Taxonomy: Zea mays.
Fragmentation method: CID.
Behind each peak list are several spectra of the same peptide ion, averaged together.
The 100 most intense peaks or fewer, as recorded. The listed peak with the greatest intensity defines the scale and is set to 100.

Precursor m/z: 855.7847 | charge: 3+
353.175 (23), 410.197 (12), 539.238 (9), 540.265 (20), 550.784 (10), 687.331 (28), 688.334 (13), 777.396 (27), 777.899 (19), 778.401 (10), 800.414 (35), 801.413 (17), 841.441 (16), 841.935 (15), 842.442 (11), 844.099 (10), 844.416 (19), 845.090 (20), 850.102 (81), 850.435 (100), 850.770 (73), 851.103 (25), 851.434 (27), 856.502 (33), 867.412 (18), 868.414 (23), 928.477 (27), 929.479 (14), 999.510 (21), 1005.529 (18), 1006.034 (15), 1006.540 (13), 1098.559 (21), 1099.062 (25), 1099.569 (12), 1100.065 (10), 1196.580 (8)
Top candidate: QLQGETNIKPLWGTAQLFMHPR (prob. 0.90)
Mods: none; Calculated monoisotopic mass: 2564.3322 Da; Matched intensity: 84%; Residues the ladder does not order: Q1-Q3, G4-E5, T6-I8, P10-G13, M19-R22
Fragment matches:
| m/z | ion |
|---|---|
| 540.27 | y4 |
| 687.33 | y5 |
| 800.41 | y6 |
| 928.48 | y7 |
| 999.51 | y8 |
| 550.78 | y9++ |
| 777.40 | y13++ |
| 841.44 | y14++ |
| 1005.53 | y17++ |
| 1098.56 | y19++ |
| 353.18 | b3-NH3 |
| 410.20 | b4-NH3 |
| 539.24 | b5-NH3 |
| 867.41 | b8-NH3 |
| 850.10 | precursor-NH3+++ |
| 688.33 | y5 isotope |
| 777.90 | y13++ isotope |
| 778.40 | y13++ 2nd isotope |
| 801.41 | y6 isotope |
| 841.94 | y14++ isotope |
| 842.44 | y14++ 2nd isotope |
| 850.44 | precursor-NH3+++ isotope |
| 850.77 | precursor-NH3+++ 2nd isotope |
| 851.10 | precursor-NH3+++ 3rd isotope |
| 929.48 | y7 isotope |
| 1006.03 | y17++ isotope |
| 1006.54 | y17++ 2nd isotope |
| 1099.06 | y19++ isotope |
| 1099.57 | y19++ 2nd isotope |
| 1100.07 | y19++ 3rd isotope |